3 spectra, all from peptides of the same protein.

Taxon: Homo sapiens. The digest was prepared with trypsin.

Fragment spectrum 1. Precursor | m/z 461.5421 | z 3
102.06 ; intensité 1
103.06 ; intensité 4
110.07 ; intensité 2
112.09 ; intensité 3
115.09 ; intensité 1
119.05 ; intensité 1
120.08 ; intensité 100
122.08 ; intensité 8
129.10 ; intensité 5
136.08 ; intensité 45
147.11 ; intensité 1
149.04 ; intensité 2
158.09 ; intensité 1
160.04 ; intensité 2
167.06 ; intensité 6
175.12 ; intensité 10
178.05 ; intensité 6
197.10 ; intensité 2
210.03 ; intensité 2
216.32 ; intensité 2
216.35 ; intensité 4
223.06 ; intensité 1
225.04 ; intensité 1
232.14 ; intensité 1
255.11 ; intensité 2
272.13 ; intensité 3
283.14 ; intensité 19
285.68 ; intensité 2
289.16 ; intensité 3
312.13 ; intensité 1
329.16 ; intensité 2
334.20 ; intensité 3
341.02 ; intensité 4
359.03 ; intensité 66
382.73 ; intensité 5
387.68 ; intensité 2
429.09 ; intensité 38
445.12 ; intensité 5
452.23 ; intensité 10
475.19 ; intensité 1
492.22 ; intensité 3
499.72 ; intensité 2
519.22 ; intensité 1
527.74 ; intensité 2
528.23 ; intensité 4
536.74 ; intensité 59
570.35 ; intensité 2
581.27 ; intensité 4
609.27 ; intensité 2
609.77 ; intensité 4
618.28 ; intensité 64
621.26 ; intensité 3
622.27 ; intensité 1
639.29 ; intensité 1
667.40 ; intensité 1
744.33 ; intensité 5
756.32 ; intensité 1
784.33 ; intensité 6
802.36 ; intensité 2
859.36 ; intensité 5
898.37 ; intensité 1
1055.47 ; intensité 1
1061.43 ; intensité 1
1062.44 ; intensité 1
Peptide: FYGRDYEYNR (prob. 99%)
Annotation:
- Imm-F, 120.08
- y9^2, 618.28
- y8^2, 536.74
- Imm-Y, 136.08
- a2, 283.14
- y1, 175.12
- y3, 452.23
- y5, 744.33
- y6, 859.36
- y9-NH3^2, 609.77
- y4, 581.27
- y8-NH3^2, 528.23
- y2, 289.16
- Imm-R-NH3, 112.09
- y2-NH3, 272.13
- int. GRD, 329.16
- y9-H2O^2, 609.27
- y8-H2O^2, 527.74
- y7-NH3^2, 499.72
- b6, 802.36
- y1-NH3, 158.09
- b5, 639.29
- Imm-E, 102.06

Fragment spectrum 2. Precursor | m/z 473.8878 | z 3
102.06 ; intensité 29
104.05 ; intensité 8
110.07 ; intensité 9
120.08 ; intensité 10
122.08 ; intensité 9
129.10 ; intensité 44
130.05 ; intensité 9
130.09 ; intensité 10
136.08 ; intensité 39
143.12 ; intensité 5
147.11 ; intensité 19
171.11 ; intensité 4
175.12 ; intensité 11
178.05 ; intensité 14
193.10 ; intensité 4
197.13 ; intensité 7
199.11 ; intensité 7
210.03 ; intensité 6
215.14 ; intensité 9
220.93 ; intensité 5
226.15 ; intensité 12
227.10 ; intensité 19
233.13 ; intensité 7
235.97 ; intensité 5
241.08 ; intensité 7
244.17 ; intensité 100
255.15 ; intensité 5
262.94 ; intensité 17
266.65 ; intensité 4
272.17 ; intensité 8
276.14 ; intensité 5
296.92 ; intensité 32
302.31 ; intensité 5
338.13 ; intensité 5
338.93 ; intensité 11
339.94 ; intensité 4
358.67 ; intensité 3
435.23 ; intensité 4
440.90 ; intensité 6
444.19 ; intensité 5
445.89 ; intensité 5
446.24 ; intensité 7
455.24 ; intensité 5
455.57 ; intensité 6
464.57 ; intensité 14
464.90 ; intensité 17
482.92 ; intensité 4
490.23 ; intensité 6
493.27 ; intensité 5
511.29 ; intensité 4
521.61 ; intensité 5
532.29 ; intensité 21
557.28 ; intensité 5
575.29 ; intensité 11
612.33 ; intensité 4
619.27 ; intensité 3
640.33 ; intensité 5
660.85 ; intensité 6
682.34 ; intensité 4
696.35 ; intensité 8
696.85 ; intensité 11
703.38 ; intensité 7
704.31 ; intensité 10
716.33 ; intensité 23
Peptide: M[Oxidation]KGLEEPEMDPK (prob. 99%)
Annotation:
- y2, 244.17
- y1-H2O, 129.10
- Imm-E, 102.06
- y6, 716.33
- y1, 147.11
- y2-H2O, 226.15
- b5, 575.29
- y1-NH3, 130.09
- Imm-M, 104.05
- b4, 446.24
- y4, 490.23
- b2, 276.14
- b6-CH4SO, 640.33
- b5-CH4SO, 511.29
- y6^2, 358.67
- y5, 619.27

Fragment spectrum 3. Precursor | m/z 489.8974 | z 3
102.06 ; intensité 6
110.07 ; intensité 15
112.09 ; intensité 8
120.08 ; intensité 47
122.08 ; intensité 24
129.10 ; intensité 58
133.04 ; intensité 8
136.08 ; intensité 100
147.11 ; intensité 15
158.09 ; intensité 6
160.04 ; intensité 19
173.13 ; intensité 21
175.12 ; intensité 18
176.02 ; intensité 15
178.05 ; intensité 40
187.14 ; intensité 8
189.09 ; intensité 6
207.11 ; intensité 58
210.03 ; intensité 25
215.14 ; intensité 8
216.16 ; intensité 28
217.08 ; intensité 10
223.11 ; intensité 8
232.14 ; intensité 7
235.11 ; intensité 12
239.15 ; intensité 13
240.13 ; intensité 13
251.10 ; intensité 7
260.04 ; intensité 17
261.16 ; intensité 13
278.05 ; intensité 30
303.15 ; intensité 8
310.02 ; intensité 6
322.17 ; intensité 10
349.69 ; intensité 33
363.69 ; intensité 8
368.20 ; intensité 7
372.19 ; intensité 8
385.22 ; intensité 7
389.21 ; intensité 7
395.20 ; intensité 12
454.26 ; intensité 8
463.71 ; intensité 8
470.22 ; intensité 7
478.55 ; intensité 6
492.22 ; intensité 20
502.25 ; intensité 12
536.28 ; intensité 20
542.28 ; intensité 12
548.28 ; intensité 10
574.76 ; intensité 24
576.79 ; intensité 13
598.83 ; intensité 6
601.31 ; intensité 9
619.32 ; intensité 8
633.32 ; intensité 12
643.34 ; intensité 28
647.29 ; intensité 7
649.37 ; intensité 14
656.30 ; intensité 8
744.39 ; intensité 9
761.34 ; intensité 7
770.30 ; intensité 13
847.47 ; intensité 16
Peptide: YRGDYDRFYGR (prob. 99%)
Annotation:
- Imm-Y, 136.08
- Imm-F, 120.08
- y5^2, 349.69
- y9^2, 574.76
- b4, 492.22
- y1, 175.12
- b6, 770.30
- y4, 542.28
- y3, 395.20
- b7^2, 463.71
- Imm-R-NH3, 112.09
- b2-NH3, 303.15
- y2, 232.14
- b10^2, 647.29
- y1-NH3, 158.09

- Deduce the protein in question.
  Heterogeneous nuclear ribonucleoprotein U-like protein 2 (HNRNPUL2, Q1KMD3).

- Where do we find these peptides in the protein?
  MKGLEEPEMDPK (495-506), YRGDYDRFYGR (694-704), FYGRDYEYNR (701-710).

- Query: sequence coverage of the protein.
  Together they cover 29 out of 747 residues (4%).